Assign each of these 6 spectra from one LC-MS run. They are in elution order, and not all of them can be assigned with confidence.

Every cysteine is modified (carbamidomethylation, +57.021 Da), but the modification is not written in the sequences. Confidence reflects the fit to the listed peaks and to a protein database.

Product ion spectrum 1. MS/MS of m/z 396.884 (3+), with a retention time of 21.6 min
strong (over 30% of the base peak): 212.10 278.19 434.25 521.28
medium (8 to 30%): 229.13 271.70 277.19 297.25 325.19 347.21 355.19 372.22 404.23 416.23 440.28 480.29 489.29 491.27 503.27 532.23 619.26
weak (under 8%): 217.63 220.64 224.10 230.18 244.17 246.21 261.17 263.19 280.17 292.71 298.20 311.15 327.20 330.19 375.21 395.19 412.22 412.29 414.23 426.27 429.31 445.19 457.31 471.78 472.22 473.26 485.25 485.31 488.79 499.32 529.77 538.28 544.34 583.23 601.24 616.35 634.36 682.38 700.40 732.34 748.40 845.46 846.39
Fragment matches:
278.19,y(2)
445.19,y(3)
532.23,y(4)
619.26,y(5)
732.34,y(6)
846.39,y(7)
472.22,y(8)^2
538.28,y(9)^2
246.21,b(2)
457.31,b(4)
261.17,y(2)-NH3
347.21,y(3)-H3PO4
434.25,y(4)-H3PO4
217.63,y(4)-H3PO4^2
521.28,y(5)-H3PO4
601.24,y(5)-H2O
634.36,y(6)-H3PO4
748.40,y(7)-H3PO4
845.46,y(8)-H3PO4
489.29,y(9)-H3PO4^2
529.77,y(9)-NH3^2
440.28,b(4)-NH3
220.64,b(4)-NH3^2
277.19,b(5)-NH3^2
429.31,a(4)
212.10,int. PN
230.18,int. K[Label:2H(4)]P
325.19,int. PNL
412.22,int. PNLS
Leading candidate: IK[Label:2H(4)]PNLSSS[Phospho]PR[Label:13C(6)] - 99%
Calculated mass: 1187.6309 Da
Bonds covered: 8 of 9
Stretches of unproven order: P9-R10

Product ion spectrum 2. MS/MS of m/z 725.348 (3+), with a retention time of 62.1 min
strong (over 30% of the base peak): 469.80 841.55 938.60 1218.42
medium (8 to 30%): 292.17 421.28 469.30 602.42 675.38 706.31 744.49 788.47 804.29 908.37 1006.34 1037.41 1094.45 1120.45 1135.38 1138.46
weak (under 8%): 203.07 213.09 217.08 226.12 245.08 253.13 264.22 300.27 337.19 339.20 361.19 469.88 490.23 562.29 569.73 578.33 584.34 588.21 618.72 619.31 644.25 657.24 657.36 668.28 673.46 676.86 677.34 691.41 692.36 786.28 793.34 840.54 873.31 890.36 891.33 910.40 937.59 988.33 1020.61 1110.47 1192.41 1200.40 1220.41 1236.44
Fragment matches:
264.22,y(2)
602.42,y(5)
673.46,y(6)
744.49,y(7)
841.55,y(8)
421.28,y(8)^2
938.60,y(9)
469.80,y(9)^2
292.17,b(2)
588.21,b(4)
804.29,b(6)
1006.34,b(8)
1135.38,b(9)
1236.44,b(10)
618.72,b(10)^2
361.19,b(3)-H3PO4
490.23,b(4)-H3PO4
657.24,b(5)-H2O
706.31,b(6)-H3PO4
786.28,b(6)-H2O
793.34,b(7)-H3PO4
873.31,b(7)-H2O
908.37,b(8)-H3PO4
988.33,b(8)-H2O
1037.41,b(9)-H3PO4
1138.46,b(10)-H3PO4
1218.42,b(10)-H2O
569.73,b(10)-H3PO4^2
890.36,b(16)-H2O^2
203.07,int. SD
217.08,int. ES
226.12,int. PQ
245.08,int. DE
337.19,int. PPAA
339.20,int. PQL
562.29,int. PPAAPQ
578.33,int. PAAPQL
Leading candidate: R[Label:13C(6)]ES[Phospho]ESESDETPPAAPQLIK[Label:2H(4)] - 99%
Calculated mass: 2173.0185 Da
Bonds covered: 11 of 18
Stretches of unproven order: R1-E2, S3-E4, S5-E6, S7-D8, P15-L17, I18-K19

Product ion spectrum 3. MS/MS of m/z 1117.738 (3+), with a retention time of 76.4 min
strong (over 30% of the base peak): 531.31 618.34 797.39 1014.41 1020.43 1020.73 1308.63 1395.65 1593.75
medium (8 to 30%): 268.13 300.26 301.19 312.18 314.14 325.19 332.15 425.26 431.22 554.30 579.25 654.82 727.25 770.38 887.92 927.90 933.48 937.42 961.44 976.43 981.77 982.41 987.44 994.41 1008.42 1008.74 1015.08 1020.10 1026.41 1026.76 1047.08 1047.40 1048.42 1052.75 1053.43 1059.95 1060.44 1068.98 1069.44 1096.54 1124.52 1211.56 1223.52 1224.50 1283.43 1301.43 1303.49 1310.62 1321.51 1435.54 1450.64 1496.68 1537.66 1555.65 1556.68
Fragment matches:
312.18,y(2)
425.26,y(3)
554.30,y(4)
770.38,y(6)
332.15,b(3)
431.22,b(4)
727.25,b(6)
1048.42,y(8)-H2O
1321.51,y(11)-H3PO4
1435.54,y(12)-H3PO4
314.14,b(3)-H2O
1283.43,b(11)-H3PO4
Leading candidate: GHHVT[Phospho]DS[Phospho]ENDEPLNLNAS[Phospho]DS[Phospho]ESEELHR - 50%; GHHVT[Phospho]DS[Phospho]ENDEPLNLNASDS[Phospho]ES[Phospho]EELHR - 10%
The doubt is over which residue is modified.

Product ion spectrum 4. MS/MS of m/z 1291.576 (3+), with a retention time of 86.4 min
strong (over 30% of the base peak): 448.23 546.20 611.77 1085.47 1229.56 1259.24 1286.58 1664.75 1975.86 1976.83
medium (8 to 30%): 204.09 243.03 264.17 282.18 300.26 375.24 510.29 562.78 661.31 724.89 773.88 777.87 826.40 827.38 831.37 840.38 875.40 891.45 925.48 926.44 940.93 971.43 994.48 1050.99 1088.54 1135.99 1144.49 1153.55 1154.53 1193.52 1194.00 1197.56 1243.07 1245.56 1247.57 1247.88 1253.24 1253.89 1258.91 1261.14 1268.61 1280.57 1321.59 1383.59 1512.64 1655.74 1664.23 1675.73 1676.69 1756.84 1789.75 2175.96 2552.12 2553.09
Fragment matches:
282.18,y(2)
510.29,y(4)
826.40,y(7)
925.48,y(8)
1153.55,y(10)
1268.61,y(11)
1512.64,y(13)
1675.73,y(14)
1789.75,y(15)
1975.86,y(17)
2175.96,y(19)
2552.12,y(23)
1664.23,y(31)^2
264.17,b(2)
546.20,b(4)
971.43,b(9)
1085.47,b(10)
611.77,b(11)^2
1321.59,b(12)
661.31,b(12)^2
1245.56,b(23)^2
1655.74,y(31)-NH3^2
448.23,b(4)-H3PO4
562.78,b(11)-H3PO4^2
840.38,b(16)-H2O^2
940.93,b(18)-NH3^2
1258.91,p-H3PO4^3
Leading candidate: R[Label:13C(6)]TS[Phospho]DPSAAVNHVSSTTSLGENYEDDDLVNSDEVMK[Label:2H(4)] - 75%; R[Label:13C(6)]T[Phospho]SDPSAAVNHVSSTTSLGENYEDDDLVNSDEVMK[Label:2H(4)] - 25%
The doubt is over which residue is modified.

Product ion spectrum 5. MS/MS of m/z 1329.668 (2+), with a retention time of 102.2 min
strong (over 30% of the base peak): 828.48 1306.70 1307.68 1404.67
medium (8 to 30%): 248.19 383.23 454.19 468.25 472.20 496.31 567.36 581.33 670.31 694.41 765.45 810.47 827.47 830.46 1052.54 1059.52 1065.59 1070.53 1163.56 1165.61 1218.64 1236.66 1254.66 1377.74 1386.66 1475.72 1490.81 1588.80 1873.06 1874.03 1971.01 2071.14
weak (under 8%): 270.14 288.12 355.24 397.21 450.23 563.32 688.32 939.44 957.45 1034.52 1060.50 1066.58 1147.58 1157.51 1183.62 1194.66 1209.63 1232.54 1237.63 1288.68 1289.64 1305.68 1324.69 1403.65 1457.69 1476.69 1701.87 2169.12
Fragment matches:
248.19,y(2)
828.48,y(8)
1163.56,y(11)
1404.67,y(14)
1475.72,y(15)
1588.80,y(16)
1701.87,y(17)
1971.01,y(20)
2169.12,y(22)
288.12,b(3)
688.32,b(7)
957.45,b(10)
1070.53,b(11)
1183.62,b(12)
1254.66,b(13)
810.47,y(8)-H2O
1065.59,y(11)-H3PO4
1209.63,y(13)-H3PO4
1306.70,y(14)-H3PO4
1386.66,y(14)-H2O
1377.74,y(15)-H3PO4
1457.69,y(15)-H2O
1490.81,y(16)-H3PO4
1873.06,y(20)-H3PO4
2071.14,y(22)-H3PO4
472.20,b(5)-H2O
670.31,b(7)-H2O
939.44,b(10)-H2O
1052.54,b(11)-H2O
1165.61,b(12)-H2O
1236.66,b(13)-H2O
270.14,int. PTA
383.23,int. PTAI
397.21,int. TPTP
468.25,int. PTPTA
496.31,int. PTAIL
581.33,int. PTPTAI
Leading candidate: ADTTTPTPTAILAPGSPAS[Phospho]PPGSLEPK[Label:2H(4)] - 90%
Calculated mass: 2657.3139 Da
Bonds covered: 10 of 26
Stretches of unproven order: A1-T3, P6-T7, P8-A10, P14-S16, P17-S19, P20-E25, P26-K27

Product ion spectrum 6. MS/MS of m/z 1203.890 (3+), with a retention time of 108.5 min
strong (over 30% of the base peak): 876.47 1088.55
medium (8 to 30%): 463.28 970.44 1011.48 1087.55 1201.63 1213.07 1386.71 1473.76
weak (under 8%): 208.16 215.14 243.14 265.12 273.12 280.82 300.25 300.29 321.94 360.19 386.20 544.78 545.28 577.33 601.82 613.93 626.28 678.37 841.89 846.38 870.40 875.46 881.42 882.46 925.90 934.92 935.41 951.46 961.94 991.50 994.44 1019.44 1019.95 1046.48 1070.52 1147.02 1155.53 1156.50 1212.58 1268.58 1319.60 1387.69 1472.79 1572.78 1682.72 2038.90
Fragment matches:
208.16,y(2)
463.28,y(5)
577.33,y(6)
678.37,y(7)
876.47,y(9)
991.50,y(10)
1088.55,y(11)
544.78,y(11)^2
1201.63,y(12)
1386.71,y(14)
1473.76,y(15)
265.12,b(2)
882.46,b(7)
1011.48,b(8)
1155.53,b(10)
1019.44,b(18)^2
360.19,b(3)-H2O
841.89,b(15)-H3PO4^2
934.92,b(17)-H3PO4^2
970.44,b(18)-H3PO4^2
1212.58,b(23)-H3PO4^2
215.14,int. TL
243.14,int. LE
273.12,int. SGQ
386.20,int. SGQL
626.28,int. PDPTTN
1213.07,b(23)-H3PO4^2 M+1
Leading candidate: YTLENK[Label:2H(4)]EEGSLS[Phospho]DTEADAVSGQLPDPTTNPSAGK[Label:2H(4)] - 40%; YTLENK[Label:2H(4)]EEGS[Phospho]LSDTEADAVSGQLPDPTTNPSAGK[Label:2H(4)] - 40%; YTLENK[Label:2H(4)]EEGSLSDT[Phospho]EADAVSGQLPDPTTNPSAGK[Label:2H(4)] - 15%
The doubt is over which residue is modified.

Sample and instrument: Material from Homo sapiens was analysed. Experimental condition: strain: Jurkat (CD22BBz CAR clone) co-incubated with NALM6; material: cells; time: 15 min co-incubation; extract: phosphopeptides (TiO2 and Fe-NTA enrichment); fraction: high pH fraction 5. Cleavage enzyme: trypsin. Acquisition: HCD on Q Exactive HF-X.